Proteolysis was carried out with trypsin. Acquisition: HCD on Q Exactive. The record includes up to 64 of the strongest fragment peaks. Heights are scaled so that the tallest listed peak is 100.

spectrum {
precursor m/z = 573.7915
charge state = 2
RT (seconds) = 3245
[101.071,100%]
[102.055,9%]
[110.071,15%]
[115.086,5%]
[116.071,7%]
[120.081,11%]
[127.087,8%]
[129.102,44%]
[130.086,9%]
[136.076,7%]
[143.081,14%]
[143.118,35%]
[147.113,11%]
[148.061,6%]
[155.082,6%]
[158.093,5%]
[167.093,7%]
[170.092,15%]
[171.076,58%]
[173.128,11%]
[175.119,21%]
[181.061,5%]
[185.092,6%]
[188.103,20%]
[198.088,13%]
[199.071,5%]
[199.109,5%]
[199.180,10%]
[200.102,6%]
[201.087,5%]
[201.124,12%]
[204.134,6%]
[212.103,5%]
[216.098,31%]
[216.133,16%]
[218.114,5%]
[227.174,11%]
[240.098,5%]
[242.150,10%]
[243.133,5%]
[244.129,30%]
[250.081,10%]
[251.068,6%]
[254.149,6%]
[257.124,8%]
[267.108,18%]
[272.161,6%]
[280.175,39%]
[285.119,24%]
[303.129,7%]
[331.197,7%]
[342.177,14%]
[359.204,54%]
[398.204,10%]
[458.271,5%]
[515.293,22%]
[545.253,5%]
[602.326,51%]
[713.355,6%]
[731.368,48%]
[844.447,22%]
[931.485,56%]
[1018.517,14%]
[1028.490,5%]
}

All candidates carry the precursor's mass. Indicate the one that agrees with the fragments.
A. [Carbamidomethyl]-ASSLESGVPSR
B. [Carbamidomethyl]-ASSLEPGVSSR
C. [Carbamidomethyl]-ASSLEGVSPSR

[Carbamidomethyl]-ASSLESGVPSR, choice A.

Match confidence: highly likely
Identified fragments:
  175.119 y1+
  359.204 y3+
  458.271 y4+
  515.293 y5+
  602.326 y6+
  731.368 y7+
  844.447 y8+
  931.485 y9+
  1018.517 y10+
  216.098 b2+
  303.129 b3+
  545.253 b5+
  158.093 y1-NH3+
  342.177 y3-NH3+
  713.355 y7-H2O+
  198.088 b2-H2O+
  285.119 b3-H2O+
  398.204 b4-H2O+
  101.071 a1+
  188.103 a2+
  173.128 internal-SL-CO
  185.092 internal-PS
  201.124 internal-SL
  243.133 internal-LE
  244.129 internal-SGV
  254.149 internal-GVP
  102.055 immonium E